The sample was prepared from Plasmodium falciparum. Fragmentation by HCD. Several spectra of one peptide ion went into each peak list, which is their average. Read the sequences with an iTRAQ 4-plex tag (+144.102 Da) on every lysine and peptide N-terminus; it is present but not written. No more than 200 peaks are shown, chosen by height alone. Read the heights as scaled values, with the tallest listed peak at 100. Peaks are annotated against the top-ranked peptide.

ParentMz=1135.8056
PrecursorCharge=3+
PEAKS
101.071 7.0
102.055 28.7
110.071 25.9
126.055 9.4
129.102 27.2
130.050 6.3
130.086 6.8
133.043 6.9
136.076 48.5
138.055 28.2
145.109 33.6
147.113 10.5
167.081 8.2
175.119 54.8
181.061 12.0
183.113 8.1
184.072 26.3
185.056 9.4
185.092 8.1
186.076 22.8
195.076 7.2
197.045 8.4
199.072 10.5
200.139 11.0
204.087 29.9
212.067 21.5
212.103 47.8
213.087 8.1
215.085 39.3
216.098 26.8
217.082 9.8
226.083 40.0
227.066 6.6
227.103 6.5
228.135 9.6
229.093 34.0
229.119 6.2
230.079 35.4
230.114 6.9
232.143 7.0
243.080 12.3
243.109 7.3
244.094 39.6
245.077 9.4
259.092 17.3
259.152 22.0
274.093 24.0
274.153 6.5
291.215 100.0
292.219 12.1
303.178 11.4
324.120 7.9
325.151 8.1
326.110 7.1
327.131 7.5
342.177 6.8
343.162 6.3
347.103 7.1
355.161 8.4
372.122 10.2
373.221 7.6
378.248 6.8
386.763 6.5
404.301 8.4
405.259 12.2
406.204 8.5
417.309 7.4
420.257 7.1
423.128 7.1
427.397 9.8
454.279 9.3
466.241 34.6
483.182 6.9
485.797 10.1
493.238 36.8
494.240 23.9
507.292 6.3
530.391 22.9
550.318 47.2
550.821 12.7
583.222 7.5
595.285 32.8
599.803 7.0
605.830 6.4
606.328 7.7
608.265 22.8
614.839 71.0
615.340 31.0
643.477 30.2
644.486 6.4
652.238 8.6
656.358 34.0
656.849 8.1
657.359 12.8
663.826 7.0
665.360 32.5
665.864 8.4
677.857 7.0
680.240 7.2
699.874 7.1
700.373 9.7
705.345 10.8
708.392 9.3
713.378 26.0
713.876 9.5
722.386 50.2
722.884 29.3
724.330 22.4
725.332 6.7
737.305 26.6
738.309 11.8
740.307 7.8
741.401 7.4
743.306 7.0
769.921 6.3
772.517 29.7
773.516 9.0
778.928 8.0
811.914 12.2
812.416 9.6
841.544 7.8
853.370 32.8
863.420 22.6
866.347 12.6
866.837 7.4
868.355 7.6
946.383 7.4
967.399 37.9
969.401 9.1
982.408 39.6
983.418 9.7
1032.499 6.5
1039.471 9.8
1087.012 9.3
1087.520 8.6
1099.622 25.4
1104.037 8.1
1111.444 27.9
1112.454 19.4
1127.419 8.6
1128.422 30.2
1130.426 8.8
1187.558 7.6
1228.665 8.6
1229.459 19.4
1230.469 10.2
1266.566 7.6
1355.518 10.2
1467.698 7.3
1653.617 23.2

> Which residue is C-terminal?
Arginine, i.e. R.

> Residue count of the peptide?
24 residues.

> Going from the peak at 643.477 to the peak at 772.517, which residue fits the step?
The peaks are 129.040 apart, matching glutamate (E) with residue mass 129.043.

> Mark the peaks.
imm Q = 101.07 | imm E = 102.06 | imm Y = 136.08 | tag ion = 145.11 | y1 = 175.12 | y2 = 303.18 | internal-NIN = 342.18 | b4-NH3 2+ = 378.25 | b4 2+ = 386.76 | b1 = 417.31 | y3 = 466.24 | b6-H3PO4 2+ = 485.80 | b2 = 530.39 | b7-H3PO4 2+ = 550.32 | b7-H3PO4 2+ iso1 = 550.82 | y4 = 595.29 | b8-H3PO4 2+ = 614.84 | b8-H3PO4 2+ iso1 = 615.34 | b3 = 643.48 | b3 iso1 = 644.49 | b8 2+ = 663.83 | b9-H3PO4 2+ = 665.36 | b9-H3PO4 2+ iso1 = 665.86 | b9-H2O 2+ = 705.35 | b10-H3PO4 2+ = 722.39 | b10-H3PO4 2+ iso1 = 722.88 | y5 = 724.33 | y5 iso1 = 725.33 | b4 = 772.52 | b4 iso1 = 773.52 | b11-H3PO4 2+ = 778.93 | b5-H3PO4 = 841.54 | y6 = 853.37 | y7 = 982.41 | y7 iso1 = 983.42 | b7-H3PO4 = 1099.62 | y8 = 1111.44 | y8 iso1 = 1112.45 | b8-H3PO4 = 1228.67 | y10 = 1355.52 | y13-H3PO4 = 1653.62

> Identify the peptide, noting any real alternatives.
KIIES(ph)EEETNINS(ph)DDEEEEEEYQR - 0.99